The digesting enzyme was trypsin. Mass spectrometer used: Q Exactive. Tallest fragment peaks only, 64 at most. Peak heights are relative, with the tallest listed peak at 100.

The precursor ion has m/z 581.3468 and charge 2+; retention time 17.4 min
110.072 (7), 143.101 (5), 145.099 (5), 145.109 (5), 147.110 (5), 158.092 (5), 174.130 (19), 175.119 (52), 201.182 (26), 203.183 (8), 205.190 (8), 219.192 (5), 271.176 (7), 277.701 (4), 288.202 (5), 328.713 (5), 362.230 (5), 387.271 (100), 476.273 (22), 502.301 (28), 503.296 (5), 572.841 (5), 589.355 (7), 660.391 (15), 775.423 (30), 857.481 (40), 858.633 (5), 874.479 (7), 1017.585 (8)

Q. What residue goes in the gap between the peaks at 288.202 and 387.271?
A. Gap of 99.069 observed, consistent with residue mass 99.068 for valine (V).

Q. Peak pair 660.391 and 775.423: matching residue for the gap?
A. That is a gap of 115.032, so it matches asparagine (N) with deamidation (residue mass 115.027).

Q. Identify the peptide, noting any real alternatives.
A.
  [+304.2054]-GNLAN[+0.9840]VIR | very high, 99%

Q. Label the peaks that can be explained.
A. 158.092: y1-17; 175.119: y1; 271.176: y2-17; 288.202: y2; 362.230: b1; 387.271: y3; 476.273: b2; 502.301: y4; 572.841: precursor-17^2; 589.355: b3; 660.391: b4; 775.423: b5; 857.481: b6-17; 874.479: b6

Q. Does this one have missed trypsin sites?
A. No site was missed.

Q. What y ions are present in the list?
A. y1, y2, y3 and y4.

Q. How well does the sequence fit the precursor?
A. A theoretical m/z of 581.3483 puts the error at -2.6 ppm.